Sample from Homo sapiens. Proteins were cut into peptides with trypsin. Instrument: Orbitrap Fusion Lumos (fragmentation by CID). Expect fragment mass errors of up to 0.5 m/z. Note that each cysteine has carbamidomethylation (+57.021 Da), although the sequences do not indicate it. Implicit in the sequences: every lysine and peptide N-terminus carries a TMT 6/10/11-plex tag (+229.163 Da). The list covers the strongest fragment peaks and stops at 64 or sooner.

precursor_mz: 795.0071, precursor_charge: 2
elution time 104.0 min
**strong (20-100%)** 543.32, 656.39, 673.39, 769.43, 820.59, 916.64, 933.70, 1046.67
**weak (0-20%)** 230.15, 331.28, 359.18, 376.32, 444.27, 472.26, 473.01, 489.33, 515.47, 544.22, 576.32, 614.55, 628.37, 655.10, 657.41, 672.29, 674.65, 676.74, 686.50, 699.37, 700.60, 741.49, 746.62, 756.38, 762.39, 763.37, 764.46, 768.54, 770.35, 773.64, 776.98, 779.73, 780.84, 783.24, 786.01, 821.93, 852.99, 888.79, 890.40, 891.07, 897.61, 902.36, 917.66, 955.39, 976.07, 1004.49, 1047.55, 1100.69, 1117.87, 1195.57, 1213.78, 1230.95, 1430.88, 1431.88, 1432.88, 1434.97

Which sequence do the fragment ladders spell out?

Precursor m/z 795.0071 at 2+ works out to 1588.000 Da neutral mass.

y ions: C-terminus first, starting mass water plus a proton (19.018):
y1 376.32: +357.30 = K(+229.16)
y2 489.33: +113.01 = L/I
y3 576.32: +86.99 = S
y4 673.39: +97.07 = P
y5 820.59: +147.20 = F
y6 933.70: +113.11 = L/I
y7 1046.67: +112.97 = L/I
y8 1117.87: +71.20 = A
y9 1230.95: +113.08 = L/I
The last y ion falls 358.06 short of MH+, which corresponds to E with the terminal +229.16

b ladder, starting at 1.007 for a proton, read from the N-terminus:
b1 359.18: +358.17 = E with the terminal +229.16
b2 472.26: +113.08 = L/I
b3 543.32: +71.06 = A
b4 656.39: +113.07 = L/I
b5 769.43: +113.04 = L/I
b6 916.64: +147.21 = F

The peptide ELALLFPSLK is the match, with a theoretical mass of 1588.001 Da. These steps cannot tell L from I.

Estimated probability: 0.99
Annotated peaks:
* 331.28 = a1
* 359.18 = b1
* 376.32 = y1
* 444.27 = a2
* 472.26 = b2
* 489.33 = y2
* 515.47 = a3
* 543.32 = b3
* 544.22 = b3 M+1
* 576.32 = y3
* 628.37 = a4
* 656.39 = b4
* 657.41 = b4 M+1
* 673.39 = y4
* 741.49 = a5
* 769.43 = b5
* 770.35 = b5 M+1
* 786.01 = parent-H2O^2+
* 820.59 = y5
* 916.64 = b6
* 917.66 = b6 M+1
* 933.70 = y6
* 1046.67 = y7
* 1047.55 = y7 M+1
* 1117.87 = y8
* 1195.57 = b9-H2O
* 1230.95 = y9